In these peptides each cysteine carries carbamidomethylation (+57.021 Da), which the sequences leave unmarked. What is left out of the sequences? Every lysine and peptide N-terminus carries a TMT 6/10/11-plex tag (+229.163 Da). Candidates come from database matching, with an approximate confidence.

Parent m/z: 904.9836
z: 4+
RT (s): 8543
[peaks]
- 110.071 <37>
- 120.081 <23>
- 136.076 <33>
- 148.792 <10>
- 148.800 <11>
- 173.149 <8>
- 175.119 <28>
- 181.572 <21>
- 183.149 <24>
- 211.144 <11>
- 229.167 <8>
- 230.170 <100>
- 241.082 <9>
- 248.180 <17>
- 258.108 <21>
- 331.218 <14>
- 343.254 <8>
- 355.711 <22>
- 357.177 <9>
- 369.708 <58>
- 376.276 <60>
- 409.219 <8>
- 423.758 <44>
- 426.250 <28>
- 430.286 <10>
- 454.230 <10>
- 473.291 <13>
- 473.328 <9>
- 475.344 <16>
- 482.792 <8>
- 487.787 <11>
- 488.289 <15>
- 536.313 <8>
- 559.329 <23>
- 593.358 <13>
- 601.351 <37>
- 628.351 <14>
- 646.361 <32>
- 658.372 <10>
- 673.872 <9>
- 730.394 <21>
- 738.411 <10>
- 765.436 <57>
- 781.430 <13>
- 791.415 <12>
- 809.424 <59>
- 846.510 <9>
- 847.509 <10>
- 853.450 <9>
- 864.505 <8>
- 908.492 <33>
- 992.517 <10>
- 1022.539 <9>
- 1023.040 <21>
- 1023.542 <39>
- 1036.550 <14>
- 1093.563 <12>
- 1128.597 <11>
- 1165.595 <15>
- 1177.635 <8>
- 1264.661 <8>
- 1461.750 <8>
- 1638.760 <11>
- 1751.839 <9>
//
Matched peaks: 175.119 [y1]; 765.436 [y7]; 864.505 [y8]; 331.218 [b1]; 430.286 [b2]; 559.329 [b3]; 646.361 [b4]; 809.424 [b5]; 908.492 [b6]; 1036.550 [b7]; 1165.595 [b8]; 1264.661 [b9]; 628.351 [b4-H2O]; 791.415 [b5-H2O]; 781.430 [a5]; 357.177 [int. VQE]; 601.351 [int. QDK]; 658.372 [int. GQDK]; 110.071 [imm H]; 120.081 [imm F]; 136.076 [imm Y]; 230.170 [whole tag]
Suggested sequence: TVESYVQEVVGQDKPVFMEEVPLAHTAR [0.90]
Elemental formula: C156[13C]8H260N38[15N]2O49S
Calculated mass: 3615.9013 Da
Precursor mass error: +1.1 ppm
Intensity explained: 47%
Backbone bonds with an ion: 12 of 27
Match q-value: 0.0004
From protein: Alanine--tRNA ligase, mitochondrial (Aars2, Q14CH7)
Position in protein: 674-701
Protein's organism: Mus musculus
Observed mass: 3615.905 Da

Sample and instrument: The specimen is from Mus musculus. Recorded for this sample: strain: C57BL/6J background; material: hippocampus; time: postnatal day 20; extract: total proteome (phospho-enrichment flow-through), high-pH reversed-phase fraction; tmt mix: 5 control and 5 Ndr1/2 double knockout hippocampi; fraction: high-pH fraction 4. Digestion protease: trypsin. Instrument: Orbitrap Eclipse; fragmentation: HCD.